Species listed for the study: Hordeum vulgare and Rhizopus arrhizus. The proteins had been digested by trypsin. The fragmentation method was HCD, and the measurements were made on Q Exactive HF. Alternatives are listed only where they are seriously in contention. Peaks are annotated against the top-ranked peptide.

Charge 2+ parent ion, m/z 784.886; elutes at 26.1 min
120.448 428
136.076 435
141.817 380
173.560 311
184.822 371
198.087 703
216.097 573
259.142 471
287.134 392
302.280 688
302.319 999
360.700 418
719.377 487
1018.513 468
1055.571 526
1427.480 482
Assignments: [(719.38, "y6"), (1018.51, "y9 +GEL"), (216.10, "b3 +ASG"), (287.13, "b4 +A"), (1055.57, "y10-CH4SO"), (198.09, "b3-H2O"), (259.14, "a4"), (136.08, "immonium Y")]
Leading candidate: ASGAYTGELSPQM[+15.9949]LK - highly likely, 90%
Formula: C67H109N17O24S
Monoisotopic mass: 1567.7552 Da
Explained intensity: 50%
Bonds covered: 4 of 14
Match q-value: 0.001
Stretches of unproven order: A1-G3, Y5-T6, G7-L9, S10-K15